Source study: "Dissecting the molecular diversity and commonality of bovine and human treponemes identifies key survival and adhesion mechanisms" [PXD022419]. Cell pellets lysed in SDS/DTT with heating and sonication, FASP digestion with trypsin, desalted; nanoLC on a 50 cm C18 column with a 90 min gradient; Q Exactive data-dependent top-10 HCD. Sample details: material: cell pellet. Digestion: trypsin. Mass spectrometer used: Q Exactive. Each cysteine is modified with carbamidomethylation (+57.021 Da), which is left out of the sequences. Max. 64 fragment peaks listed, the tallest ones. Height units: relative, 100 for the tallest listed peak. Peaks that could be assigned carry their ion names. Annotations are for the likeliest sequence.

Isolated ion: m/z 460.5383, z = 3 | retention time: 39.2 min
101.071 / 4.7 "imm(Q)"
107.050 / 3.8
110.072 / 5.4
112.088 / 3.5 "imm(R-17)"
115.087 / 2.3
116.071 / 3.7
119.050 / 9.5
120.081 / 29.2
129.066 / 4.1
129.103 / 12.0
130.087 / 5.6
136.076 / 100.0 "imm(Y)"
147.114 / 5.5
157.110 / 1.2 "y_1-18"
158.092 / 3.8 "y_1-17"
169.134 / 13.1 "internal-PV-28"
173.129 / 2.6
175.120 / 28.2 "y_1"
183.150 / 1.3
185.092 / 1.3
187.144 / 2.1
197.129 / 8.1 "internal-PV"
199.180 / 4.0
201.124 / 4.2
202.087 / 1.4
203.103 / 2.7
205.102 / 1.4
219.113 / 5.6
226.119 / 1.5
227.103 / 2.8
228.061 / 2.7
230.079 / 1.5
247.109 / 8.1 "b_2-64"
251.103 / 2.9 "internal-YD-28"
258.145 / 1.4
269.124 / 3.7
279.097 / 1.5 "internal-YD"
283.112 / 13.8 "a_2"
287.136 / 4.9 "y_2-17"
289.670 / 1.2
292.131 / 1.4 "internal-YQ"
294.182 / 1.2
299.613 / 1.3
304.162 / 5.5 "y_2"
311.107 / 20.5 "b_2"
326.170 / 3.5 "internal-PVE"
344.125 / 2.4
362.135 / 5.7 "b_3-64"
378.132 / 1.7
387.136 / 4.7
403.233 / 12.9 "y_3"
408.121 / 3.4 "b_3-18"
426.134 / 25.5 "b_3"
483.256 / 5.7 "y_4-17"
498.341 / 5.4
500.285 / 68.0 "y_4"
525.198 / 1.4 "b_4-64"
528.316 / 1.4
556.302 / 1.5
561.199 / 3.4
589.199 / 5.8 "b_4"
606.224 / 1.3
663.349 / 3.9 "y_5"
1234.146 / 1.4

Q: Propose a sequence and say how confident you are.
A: M[+15.9949]YDYQYPVER (99%)

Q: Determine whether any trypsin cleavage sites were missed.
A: Missed cleavages: none.

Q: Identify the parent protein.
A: Cytoplasmic filament protein A (HMPREF9195_01618, A0AA87TEN0, Treponema medium), residues 511 to 520.